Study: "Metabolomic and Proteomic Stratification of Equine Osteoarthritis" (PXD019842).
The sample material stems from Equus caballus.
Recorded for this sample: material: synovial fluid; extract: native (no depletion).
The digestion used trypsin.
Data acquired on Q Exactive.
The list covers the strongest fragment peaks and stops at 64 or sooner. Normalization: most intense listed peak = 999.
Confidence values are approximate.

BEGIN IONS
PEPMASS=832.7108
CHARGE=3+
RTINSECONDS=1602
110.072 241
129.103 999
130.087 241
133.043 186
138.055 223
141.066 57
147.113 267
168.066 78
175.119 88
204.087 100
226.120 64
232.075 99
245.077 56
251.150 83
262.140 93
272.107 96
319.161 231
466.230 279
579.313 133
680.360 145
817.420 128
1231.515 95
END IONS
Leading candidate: KC[+57.0215]AADESAENC[+57.0215]DKSLHTLFGDK
Chance of being right: 0.90
Alternative assignments: none
Modifications: carbamidomethylation on C2 and carbamidomethylation on C11
Formula: C102H162N30O39S2
Theoretical neutral mass: 2495.1057 Da
Matched intensity: 82%
Protein match: Albumin (ALB, P35747)
Protein positions: 76-97
Protein's organism: Equus caballus
Neutral mass: 2495.111 Da
Fragment matches: {"147.113": "y1", "262.140": "y2", "319.161": "y3", "466.230": "y4", "579.313": "y5", "680.360": "y6", "817.420": "y7", "129.103": "y1-H2O", "130.087": "y1-NH3", "272.107": "b2-NH3", "232.075": "int C[+57.0215]A", "245.077": "int DE", "251.150": "int LH", "110.072": "imm(H)", "133.043": "imm(C(cam))"}